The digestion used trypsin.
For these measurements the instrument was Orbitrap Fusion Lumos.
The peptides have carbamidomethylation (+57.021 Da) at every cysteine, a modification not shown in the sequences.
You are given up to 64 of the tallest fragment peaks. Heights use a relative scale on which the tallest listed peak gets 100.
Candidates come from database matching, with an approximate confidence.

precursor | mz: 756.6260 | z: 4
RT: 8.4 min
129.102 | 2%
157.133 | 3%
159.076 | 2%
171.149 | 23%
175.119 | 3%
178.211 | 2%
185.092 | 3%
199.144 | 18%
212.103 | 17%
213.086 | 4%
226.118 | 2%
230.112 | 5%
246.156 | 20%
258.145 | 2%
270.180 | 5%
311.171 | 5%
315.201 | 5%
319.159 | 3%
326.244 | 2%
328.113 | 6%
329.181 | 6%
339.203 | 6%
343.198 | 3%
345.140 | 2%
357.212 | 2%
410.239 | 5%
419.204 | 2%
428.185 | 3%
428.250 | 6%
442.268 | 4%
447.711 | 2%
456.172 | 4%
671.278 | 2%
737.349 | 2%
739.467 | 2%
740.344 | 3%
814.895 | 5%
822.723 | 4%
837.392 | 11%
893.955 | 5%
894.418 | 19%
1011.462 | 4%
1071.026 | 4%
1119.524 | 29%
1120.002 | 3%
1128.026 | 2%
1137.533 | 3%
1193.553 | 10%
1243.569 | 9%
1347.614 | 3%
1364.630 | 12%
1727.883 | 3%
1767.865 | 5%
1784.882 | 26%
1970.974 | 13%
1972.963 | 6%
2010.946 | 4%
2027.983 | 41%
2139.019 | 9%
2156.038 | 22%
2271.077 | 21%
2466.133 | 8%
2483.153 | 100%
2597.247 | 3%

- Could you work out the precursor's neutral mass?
  3022.475 Da, where the mass equals 4 times (m/z − 1.00728).

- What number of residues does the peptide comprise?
  29 residues long.

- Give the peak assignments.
  AS internal = 159.076, a2 = 171.149, y1 = 175.119, PD-CO internal = 185.092, b2 = 199.144, GPG internal = 212.103, PD internal = 213.086, PQ internal = 226.118, ASA internal = 230.112, y2 = 246.156, VAS internal = 258.145, b3 = 270.180, PDD internal = 328.113, VASA internal = 329.181, b4-H2O = 339.203, ASAI internal = 343.198, b4 = 357.212, b5-H2O = 410.239, y8++ = 419.204, b5 = 428.250, y9++ = 447.711, PDDQ internal = 456.172, y7 = 740.344, y15++ = 814.895, y8 = 837.392, y9 = 894.418, y11 = 1119.524, y22++ = 1193.553, y16 = 1727.883, y17-NH3 = 1767.865, y17 = 1784.882, y18 = 1970.974, y19-NH3 = 2010.946, y19 = 2027.983, y20-NH3 = 2139.019, y20 = 2156.038, y21 = 2271.077, y23-NH3 = 2466.133, y23 = 2483.153

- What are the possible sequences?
  VVASAIPDDQGWGVRPQQPQGPGANHDAR
Estimated confidence: 0.99
Other possibilities: none

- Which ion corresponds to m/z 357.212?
  The peak at m/z 357.212 belongs to b4, i.e. the first 4 residues (VVAS), charge 1+.